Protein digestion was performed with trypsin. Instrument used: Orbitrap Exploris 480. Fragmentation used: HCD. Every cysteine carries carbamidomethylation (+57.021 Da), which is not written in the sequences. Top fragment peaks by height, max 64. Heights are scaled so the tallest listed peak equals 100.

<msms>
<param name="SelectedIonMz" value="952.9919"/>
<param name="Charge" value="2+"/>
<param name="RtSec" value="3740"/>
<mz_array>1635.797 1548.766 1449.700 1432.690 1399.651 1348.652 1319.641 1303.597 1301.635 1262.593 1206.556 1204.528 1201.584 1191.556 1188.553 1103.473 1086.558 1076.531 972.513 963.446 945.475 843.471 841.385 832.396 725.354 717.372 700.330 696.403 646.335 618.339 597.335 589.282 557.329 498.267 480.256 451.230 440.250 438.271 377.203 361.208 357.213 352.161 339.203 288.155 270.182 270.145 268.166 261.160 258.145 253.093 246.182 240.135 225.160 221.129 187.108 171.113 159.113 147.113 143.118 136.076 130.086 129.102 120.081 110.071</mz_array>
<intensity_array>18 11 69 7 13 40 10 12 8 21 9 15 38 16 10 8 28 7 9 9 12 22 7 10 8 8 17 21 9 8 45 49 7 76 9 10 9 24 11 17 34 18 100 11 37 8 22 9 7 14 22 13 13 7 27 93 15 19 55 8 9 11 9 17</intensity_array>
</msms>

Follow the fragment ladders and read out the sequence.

The precursor at m/z 952.9919 with charge 2+ has a neutral mass of 1903.969 Da.

y series, read from the C-terminus, starting from water plus a proton (19.018):
y1 147.113: +128.095 = K
y2 246.182: +99.069 = V
y3 361.208: +115.026 = D
y4 498.267: +137.059 = H
y5 597.335: +99.068 = V
y6 696.403: +99.068 = V
y7 843.471: +147.068 = F
y8 972.513: +129.042 = E
y9 1086.558: +114.045 = N
y10 1201.584: +115.026 = D
y11 1348.652: +147.068 = F
y12 1449.700: +101.048 = T
y13 1548.766: +99.066 = V
y14 1635.797: +87.031 = S
Last y ion to MH+: 269.18 = tentatively L/I + R, order unknown

b ladder (N-terminus first), start = proton (1.007):
b2 171.113: +170.106 = tentatively A + V, or G + L/I, order unknown
b3 270.182: +99.069 = V
b4 357.213: +87.031 = S
b6 557.329: +200.116 = tentatively L/I + S, or T + V, order unknown

So far the sequence reads <170.106>VSVTFDNEFVVHDVK, with masses in place of the unread parts.

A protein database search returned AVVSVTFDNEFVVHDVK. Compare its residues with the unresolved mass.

170.106 Da is AV, whose residues add up to 170.106.
The peptide's calculated mass is 1903.968 Da.

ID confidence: 99%
Identified fragments: 339.203: b4-H2O; 171.113: b2; 498.267: y4; 1449.700: y12; 143.118: a2; 597.335: y5; 1348.652: y11; 1201.584: y10; 270.182: b3; 357.213: b4; 1086.558: y9; 187.108: int(VS); 438.271: b5-H2O; 843.471: y7; 246.182: y2; 696.403: y6; 147.113: y1; 1635.797: y14; 352.161: int(VHD); 361.208: y3; 110.071: imm H; 159.113: int(VS-CO); 253.093: int(HD); 129.102: y1-H2O; 1548.766: y13; 288.155: int(SVT); 451.230: int(VVHD); 972.513: y8; 480.256: y4-H2O; 120.081: imm F; 130.086: y1-NH3; 725.354: y12++; 270.145: int(SVT-H2O); 557.329: b6